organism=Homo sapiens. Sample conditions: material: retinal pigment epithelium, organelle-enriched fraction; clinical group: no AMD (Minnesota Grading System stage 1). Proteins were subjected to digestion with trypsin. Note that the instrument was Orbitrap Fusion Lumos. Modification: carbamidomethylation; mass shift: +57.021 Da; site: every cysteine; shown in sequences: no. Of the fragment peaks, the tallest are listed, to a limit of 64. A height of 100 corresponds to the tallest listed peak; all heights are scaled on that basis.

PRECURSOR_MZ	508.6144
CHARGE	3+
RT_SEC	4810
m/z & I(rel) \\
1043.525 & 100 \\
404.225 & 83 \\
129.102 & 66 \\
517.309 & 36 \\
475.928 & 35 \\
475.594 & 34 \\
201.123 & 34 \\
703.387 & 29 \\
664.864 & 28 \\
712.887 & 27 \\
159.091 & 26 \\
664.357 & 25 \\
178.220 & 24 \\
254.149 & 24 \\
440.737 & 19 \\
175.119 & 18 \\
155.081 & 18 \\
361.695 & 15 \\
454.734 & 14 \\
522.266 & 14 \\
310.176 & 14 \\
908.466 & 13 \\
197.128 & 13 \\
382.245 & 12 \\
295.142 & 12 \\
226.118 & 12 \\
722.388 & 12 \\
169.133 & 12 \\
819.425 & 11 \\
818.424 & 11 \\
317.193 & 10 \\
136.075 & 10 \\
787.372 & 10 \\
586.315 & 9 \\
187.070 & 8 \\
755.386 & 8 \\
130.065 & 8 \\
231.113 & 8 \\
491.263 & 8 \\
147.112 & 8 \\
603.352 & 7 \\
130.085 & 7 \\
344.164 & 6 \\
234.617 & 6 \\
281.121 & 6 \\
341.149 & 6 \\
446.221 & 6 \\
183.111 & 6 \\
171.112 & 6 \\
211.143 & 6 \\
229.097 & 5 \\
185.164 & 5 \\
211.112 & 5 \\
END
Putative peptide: VPGVKPQDWISAAR
ID confidence: 99%
Elemental formula: C69H110N20O19 | Mass error: -2.8 ppm | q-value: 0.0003 | From protein: Endoplasmic reticulum membrane protein complex subunit 7 (EMC7, Q9NPA0) | Position in protein: 53-66 | Neutral mass: 1522.821 Da | Peptide ends: one end was not made by the enzyme
Fragment annotation:
1043.525	y(9)
404.225	y(4)
517.309	y(5)
475.928	y(13)^3+ 13C
475.594	y(13)^3+
201.123	internal-IS
703.387	y(6)
664.864	y(12)^2+ 13C
712.887	y(13)^2+
159.091	W immonium
664.357	y(12)^2+
254.149	b(3)
175.119	y(1)
155.081	internal-PG
522.266	y(9)^2+
197.128	b(2)
382.245	internal-PGVK
226.118	internal-PQ
169.133	a(2)
317.193	y(3)
586.315	y(10)^2+
183.111	internal-IS-H2O